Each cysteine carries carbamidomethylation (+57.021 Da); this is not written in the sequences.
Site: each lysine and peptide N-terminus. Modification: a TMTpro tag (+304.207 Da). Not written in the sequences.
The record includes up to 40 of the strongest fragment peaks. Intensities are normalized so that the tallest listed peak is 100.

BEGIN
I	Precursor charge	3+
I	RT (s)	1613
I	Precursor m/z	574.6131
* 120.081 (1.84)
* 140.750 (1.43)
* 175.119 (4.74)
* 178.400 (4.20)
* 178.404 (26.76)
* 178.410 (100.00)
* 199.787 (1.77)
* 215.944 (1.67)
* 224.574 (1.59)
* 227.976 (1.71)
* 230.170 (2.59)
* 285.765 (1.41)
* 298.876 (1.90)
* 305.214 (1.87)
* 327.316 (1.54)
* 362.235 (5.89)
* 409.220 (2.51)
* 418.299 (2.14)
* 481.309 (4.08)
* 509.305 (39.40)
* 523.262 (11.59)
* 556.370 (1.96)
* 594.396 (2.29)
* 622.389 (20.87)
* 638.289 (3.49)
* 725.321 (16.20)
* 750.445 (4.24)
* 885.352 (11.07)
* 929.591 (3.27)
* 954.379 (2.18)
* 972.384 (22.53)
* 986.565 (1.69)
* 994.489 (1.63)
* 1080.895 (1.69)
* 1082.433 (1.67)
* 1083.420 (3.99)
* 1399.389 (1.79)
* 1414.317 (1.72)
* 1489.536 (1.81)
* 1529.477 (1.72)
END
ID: GFLQSCSDNSFR
Estimated probability: 99%
Chemical formula: C67[13C]7H113N19[15N]2O24S
Monoisotopic mass: 1720.8164 Da
Error: +0.6 ppm
Protein match: BH3-interacting domain death agonist (BID, P55957)
Protein's organism: Homo sapiens
Specificity: one end was not made by the enzyme
Residues the ladder does not order: S10-F11
Ions assigned: y1+ 175.119; y3+ 409.220; y4+ 523.262; y5+ 638.289; y6+ 725.321; y7+ 885.352; y8+ 972.384; b1+ 362.235; b2+ 509.305; b3+ 622.389; b4+ 750.445; y8-H2O+ 954.379; y9-H2O+ 1082.433; y9-NH3+ 1083.420; a2+ 481.309; a3+ 594.396; imm F 120.081; tag ion 305.214

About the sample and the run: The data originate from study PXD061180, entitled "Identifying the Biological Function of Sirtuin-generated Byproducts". organism=Homo sapiens. Recorded for this sample: strain: HCT116; material: cell lysate; extract: soluble fraction after 48-58 °C heat gradient; multiplexed treatments: water control, O-acetyl-ADP-ribose, ADP-ribose, nicotinamide, NAD, AMP (1 mM each). The proteins were cleaved with trypsin. Instrument = Orbitrap Fusion Lumos; fragmentation = HCD.